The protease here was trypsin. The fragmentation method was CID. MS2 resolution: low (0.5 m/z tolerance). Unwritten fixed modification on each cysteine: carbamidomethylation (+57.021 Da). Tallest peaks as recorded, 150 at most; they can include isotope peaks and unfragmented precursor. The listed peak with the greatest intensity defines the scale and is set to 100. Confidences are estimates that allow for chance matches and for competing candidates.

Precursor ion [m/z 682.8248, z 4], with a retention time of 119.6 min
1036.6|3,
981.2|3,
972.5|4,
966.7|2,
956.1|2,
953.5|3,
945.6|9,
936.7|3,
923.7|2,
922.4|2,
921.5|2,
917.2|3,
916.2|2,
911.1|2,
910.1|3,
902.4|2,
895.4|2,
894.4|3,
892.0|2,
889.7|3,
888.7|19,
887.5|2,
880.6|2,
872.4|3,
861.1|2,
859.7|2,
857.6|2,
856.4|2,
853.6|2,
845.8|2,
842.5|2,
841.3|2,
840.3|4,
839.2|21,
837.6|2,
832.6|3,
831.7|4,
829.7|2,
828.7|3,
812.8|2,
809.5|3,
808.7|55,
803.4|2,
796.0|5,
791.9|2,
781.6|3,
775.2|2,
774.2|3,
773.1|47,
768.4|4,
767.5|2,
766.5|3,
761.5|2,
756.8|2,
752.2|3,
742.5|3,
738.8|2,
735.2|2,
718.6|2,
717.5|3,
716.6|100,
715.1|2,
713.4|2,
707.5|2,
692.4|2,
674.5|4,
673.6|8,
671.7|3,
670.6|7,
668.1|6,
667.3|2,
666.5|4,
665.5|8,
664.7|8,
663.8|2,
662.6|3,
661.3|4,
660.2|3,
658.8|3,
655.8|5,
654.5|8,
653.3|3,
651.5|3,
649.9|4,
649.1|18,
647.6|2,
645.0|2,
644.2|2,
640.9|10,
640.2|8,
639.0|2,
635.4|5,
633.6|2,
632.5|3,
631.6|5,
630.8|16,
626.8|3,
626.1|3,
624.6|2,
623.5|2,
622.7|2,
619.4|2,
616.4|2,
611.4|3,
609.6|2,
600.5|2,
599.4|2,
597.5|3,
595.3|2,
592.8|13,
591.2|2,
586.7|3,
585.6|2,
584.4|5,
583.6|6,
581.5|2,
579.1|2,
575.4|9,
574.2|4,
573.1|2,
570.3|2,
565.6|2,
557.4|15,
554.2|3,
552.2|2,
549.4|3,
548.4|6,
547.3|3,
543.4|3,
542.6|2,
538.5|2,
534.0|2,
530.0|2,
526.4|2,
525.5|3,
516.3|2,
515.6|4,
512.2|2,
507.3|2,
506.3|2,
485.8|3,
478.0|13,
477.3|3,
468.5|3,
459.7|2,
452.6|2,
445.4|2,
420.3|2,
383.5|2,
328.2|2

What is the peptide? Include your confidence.
DRDM[Oxidation]SFANCALPYVIGEVVEDRR, probability 0.99

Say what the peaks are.
575.4 y4, 716.6 y12^2, 478.0 y12^3, 808.7 y14^2, 888.7 y15^2, 945.6 y16^2, 630.8 y16^3, 654.5 y17^3, 839.2 b7, 557.4 b9^2, 649.1 b11^2, 640.2 b11-H2O^2, 592.8 b10^2 or y15^3, 773.1 y6 or y13^2, 840.3 b7 M+1

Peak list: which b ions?
b7, b9 and b11.

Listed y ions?
y4, y12, y14, y15, y16 and y17.

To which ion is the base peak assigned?
The peak at m/z 716.6 is assigned to y12^2, which represents the last 12 residues (PYVIGEVVEDRR), charge 2+.

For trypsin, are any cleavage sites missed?
Uncut after R2 and R22; total 2.